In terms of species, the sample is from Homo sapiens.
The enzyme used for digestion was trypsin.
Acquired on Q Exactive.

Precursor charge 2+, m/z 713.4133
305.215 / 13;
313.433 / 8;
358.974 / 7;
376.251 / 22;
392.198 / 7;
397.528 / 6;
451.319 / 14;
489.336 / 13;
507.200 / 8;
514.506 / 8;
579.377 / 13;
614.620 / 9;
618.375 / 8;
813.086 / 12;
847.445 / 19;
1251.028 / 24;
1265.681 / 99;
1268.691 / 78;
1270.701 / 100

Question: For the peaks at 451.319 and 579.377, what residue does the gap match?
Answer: The spacing of 128.058 matches glutamine (Q), whose residue mass is 128.059.

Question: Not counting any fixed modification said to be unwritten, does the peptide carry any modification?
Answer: Yes. The peptide carries the following: a TMTpro tag on the N-terminus and a TMTpro tag on K7.

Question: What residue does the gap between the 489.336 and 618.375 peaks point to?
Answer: Peak-to-peak difference 129.039; matches glutamate (E), residue mass 129.043.

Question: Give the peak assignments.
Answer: whole tag (305.215), b1 (376.251), y1 (451.319), b2 (489.336), y2 (579.377), b3 (618.375), b5 (847.445)

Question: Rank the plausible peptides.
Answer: (tmtpro)-ALENDQK(tmtpro) (0.99)

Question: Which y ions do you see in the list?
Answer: y1 and y2.

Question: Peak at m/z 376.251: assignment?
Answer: The identity of the m/z 376.251 peak is b1: the first residue (A), charge 1+.